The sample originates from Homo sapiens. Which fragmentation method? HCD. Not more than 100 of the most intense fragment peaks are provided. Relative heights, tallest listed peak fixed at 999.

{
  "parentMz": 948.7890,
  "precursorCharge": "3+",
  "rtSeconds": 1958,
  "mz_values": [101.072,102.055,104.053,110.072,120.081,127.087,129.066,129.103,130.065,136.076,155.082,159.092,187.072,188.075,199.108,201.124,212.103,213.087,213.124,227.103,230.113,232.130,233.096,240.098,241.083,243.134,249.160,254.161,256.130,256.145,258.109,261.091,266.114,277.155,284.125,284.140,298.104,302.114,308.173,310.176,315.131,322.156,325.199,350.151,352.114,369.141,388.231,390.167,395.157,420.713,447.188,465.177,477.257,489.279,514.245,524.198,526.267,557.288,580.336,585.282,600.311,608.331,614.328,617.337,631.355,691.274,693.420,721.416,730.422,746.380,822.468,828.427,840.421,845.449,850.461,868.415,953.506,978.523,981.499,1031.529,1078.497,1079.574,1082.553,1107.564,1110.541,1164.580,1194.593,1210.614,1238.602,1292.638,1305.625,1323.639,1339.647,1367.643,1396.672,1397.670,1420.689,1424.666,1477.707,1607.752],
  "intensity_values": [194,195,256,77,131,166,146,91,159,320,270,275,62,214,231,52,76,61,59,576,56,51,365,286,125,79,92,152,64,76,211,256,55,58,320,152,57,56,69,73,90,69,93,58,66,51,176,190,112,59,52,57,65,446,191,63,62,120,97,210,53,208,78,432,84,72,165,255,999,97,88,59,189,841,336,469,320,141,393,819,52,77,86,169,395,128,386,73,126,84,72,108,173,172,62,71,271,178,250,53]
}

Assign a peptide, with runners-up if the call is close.
MEPRAPWIEQEGPEYWDLQTRNV [very strong]

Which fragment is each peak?
232.130: y2+
388.231: y3+
489.279: y4+
617.337: y5+
730.422: y6+
845.449: y7+
1031.529: y8+
1194.593: y9+
1323.639: y10+
1420.689: y11+
1477.707: y12+
1292.638: y21++
261.091: b2+
514.245: b4+
585.282: b5+
868.415: b7+
981.499: b8+
1110.541: b9+
1238.602: b10+
1367.643: b11+
1424.666: b12+
600.311: y5-NH3+
828.427: y7-NH3+
1305.625: y10-H2O+
284.140: b5-H2O++
233.096: a2+
557.288: a5+
840.421: a7+
953.506: a8+
1082.553: a9+
1210.614: a10+
1339.647: a11+
1396.672: a12+
127.087: internal GP-CO
155.082: internal GP
187.072: internal EG
199.108: internal EP-CO
212.103: internal QT-H2O
227.103: internal EP
230.113: internal QT
240.098: internal EQ-H2O
243.134: internal IE
254.161: internal PR
258.109: internal EQ
266.114: internal EGP-H2O
284.125: internal EGP
302.114: internal WD
315.131: internal QEG
322.156: internal YW-CO
325.199: internal PRA
350.151: internal YW
390.167: internal PEY
447.188: internal GPEY
465.177: internal YWD
526.267: internal PWIE
608.331: internal PRAPW
691.274: internal PEYWD
721.416: internal PRAPWI
101.072: imm. Q
102.055: imm. E
104.053: imm. M
136.076: imm. Y
159.092: imm. W
1397.670: a12+ iso1